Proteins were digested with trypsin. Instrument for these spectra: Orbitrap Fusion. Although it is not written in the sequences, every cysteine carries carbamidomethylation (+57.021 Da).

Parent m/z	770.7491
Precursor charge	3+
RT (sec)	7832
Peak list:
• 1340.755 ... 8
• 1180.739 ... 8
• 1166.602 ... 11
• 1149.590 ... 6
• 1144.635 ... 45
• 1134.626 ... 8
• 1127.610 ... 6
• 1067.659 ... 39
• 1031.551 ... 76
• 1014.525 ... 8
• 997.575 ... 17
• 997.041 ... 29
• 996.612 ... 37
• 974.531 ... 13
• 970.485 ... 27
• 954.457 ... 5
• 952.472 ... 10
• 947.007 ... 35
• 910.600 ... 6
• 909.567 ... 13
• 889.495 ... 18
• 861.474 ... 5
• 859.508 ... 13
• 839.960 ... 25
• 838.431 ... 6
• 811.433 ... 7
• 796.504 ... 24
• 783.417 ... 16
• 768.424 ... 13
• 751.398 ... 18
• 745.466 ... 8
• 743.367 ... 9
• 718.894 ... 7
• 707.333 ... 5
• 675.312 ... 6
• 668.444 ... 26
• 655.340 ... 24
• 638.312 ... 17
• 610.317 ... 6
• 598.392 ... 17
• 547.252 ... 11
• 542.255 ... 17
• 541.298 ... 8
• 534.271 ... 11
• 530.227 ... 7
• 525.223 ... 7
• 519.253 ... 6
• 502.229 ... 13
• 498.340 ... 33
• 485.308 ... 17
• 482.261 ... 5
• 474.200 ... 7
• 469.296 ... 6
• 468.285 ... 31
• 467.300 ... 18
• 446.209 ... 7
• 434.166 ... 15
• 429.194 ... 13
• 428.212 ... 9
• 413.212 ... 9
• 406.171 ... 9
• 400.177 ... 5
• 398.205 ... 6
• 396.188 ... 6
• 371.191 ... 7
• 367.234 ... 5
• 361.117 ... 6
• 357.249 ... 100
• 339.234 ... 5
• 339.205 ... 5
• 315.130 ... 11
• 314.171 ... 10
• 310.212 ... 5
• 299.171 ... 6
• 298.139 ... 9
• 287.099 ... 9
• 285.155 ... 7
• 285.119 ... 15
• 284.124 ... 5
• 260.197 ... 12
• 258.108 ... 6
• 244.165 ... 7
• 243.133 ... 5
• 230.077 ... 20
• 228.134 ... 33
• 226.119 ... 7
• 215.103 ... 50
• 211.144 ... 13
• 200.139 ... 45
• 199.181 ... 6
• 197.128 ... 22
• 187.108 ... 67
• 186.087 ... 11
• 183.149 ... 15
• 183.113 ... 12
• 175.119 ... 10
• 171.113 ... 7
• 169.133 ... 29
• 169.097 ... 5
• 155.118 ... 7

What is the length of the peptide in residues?
21 amino acid residues.

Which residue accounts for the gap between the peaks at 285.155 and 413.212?
Peak-to-peak difference 128.057; matches glutamine (Q), residue mass 128.059.

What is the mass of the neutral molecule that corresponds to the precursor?
2309.225 Da, obtained as 3 × (m/z − 1.00728).

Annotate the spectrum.
a2 at 200.139; b2 at 228.134; y2 at 260.197; b3 at 285.155; int. GDN at 287.099; int. LGQ at 299.171; int. PVI at 310.212; int. GQE at 315.130; int. IQP at 339.205; y3 at 357.249; int. PVIG at 367.234; int. QEL at 371.191; b4-NH3 at 396.188; b4 at 413.212; int. LGQE at 428.212; int. GDNF at 434.166; y4-H2O at 467.300; y4-NH3 at 468.285; int. PVIGD at 482.261; y4 at 485.308; b5 at 542.255; y5 at 598.392; b6-NH3 at 638.312; b6 at 655.340; y6 at 745.466; b7-NH3 at 751.398; b7 at 768.424; b8-NH3 at 838.431; y7 at 859.508; b9-H2O at 952.472; b9 at 970.485; y8 at 974.531; y9-NH3 at 1014.525; y9 at 1031.551; y10-NH3 at 1127.610; y10 at 1144.635; b11 at 1166.602; y12 at 1340.755

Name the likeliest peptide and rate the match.
  NLGQELLSDPVIGDNFIQPLK (0.99)

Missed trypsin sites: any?
No site was missed.

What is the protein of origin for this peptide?
Mechanosensitive ion channel family protein (SPO0557, Q5LVY7, Ruegeria pomeroyi), residues 701 to 721.